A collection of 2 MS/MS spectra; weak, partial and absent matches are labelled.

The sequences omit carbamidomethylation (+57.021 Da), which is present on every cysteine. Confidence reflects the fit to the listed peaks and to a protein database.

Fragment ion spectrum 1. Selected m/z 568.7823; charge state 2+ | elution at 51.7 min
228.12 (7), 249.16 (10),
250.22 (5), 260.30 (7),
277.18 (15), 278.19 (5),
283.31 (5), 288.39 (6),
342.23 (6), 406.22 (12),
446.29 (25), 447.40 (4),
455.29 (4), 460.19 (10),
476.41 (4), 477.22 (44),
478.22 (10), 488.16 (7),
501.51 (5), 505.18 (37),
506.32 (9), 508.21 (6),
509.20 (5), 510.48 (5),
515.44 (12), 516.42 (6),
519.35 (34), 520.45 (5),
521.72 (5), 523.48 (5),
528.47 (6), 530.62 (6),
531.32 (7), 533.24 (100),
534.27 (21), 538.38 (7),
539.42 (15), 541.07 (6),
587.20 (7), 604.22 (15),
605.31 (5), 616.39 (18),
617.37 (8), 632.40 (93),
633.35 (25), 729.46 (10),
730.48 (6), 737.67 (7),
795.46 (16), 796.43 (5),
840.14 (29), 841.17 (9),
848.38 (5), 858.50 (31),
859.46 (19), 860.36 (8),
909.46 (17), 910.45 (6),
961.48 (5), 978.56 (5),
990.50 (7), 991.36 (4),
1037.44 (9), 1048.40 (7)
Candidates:
* SSWSRSRDR: 0.45
* EM(+15.99)EAKRAER picked at isotope +1: 0.10
More than one peptide fits the precursor and some of the fragments.
Annotated peaks under the best match: y3 +RDR = 446.29, y4 +S = 533.24, b5 = 604.22, b5-NH3 = 587.20, y3 13C = 447.40, y4 13C = 534.27, b5 13C = 605.31

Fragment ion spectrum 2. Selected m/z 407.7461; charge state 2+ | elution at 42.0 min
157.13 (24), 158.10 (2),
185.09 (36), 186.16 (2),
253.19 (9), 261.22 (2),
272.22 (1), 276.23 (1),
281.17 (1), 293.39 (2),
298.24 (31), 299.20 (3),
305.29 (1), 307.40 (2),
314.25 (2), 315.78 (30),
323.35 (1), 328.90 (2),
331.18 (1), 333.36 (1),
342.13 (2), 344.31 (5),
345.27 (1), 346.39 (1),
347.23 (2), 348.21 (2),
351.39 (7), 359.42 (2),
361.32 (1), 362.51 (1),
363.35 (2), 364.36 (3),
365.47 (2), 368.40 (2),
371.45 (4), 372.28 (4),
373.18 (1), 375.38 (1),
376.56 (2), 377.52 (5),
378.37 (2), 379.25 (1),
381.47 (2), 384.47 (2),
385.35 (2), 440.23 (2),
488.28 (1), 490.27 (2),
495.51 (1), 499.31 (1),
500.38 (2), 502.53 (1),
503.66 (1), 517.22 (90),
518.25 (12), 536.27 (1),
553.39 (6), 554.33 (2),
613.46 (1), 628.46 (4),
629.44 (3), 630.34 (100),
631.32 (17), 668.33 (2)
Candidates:
* AILPCIK: 0.70
Annotated peaks: y4 = 517.22, y5 +L = 630.34, y5^2 = 315.78, y6^2 +I = 372.28, b2 +AI = 185.09, b3 +L = 298.24, a2 = 157.13, y4 13C = 518.25, y5 13C = 631.32

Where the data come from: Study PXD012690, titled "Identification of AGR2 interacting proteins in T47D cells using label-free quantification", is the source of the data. Sampled organism(s): Homo sapiens. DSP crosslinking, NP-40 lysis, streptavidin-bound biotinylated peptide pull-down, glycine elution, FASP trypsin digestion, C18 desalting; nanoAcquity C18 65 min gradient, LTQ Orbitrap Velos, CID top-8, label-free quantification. The protein sample was treated with trypsin for digestion. Mass spectrometer: LTQ Orbitrap Velos. Fragmentation method: CID. Fragment m/z values are accurate only to about 0.5.